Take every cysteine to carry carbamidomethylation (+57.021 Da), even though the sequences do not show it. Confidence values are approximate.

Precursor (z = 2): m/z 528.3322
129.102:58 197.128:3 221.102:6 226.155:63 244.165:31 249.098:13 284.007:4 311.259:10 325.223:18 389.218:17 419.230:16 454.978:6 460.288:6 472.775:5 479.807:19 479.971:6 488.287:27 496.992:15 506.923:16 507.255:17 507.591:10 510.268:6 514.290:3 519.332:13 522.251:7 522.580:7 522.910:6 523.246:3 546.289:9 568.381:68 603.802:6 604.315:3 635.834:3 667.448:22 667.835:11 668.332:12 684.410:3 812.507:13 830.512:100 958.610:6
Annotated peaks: 830.512 y7, 568.381 y5, 226.155 b2, 129.102 y1-H2O, 244.165 y2, 488.287 b4, 667.448 y6, 479.807 y8²⁺, 325.223 internal PVK, 389.218 b3, 812.507 b7, 519.332 precursor-H2O²⁺, 460.288 a4, 958.610 y8, 197.128 internal VP, 684.410 b6
Best match: PKYVPVKPK, almost certain, 99%
Mods: none
Precursor mass error: -3.8 ppm
Matched intensity: 70%
Protein match: Beta-defensin 121 (DEFB121, Q5J5C9)
Residues: 54-62
Organism: Homo sapiens

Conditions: Species of origin: Homo sapiens. Fragmentation method: HCD.